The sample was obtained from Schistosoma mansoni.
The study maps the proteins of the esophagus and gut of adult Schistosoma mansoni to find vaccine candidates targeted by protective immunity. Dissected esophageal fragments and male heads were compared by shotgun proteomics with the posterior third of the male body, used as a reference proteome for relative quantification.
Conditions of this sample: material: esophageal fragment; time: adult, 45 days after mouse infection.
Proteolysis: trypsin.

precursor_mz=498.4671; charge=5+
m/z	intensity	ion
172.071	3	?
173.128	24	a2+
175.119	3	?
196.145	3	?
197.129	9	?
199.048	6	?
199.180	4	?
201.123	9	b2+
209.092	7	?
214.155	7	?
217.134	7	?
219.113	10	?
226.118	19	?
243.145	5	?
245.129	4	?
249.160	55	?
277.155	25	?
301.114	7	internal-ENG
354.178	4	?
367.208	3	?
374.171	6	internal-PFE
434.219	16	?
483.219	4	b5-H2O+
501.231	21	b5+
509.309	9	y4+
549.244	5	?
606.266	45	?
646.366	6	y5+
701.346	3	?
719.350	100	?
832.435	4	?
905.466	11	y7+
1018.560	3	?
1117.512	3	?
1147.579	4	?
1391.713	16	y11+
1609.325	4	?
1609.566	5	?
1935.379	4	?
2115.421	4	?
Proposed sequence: TVENGIQINKPFELC(+57.02)VHAYKK - good
Formula: C112H178N30O32S | Calculated monoisotopic mass: 2487.2944 Da | Matched intensity: 23%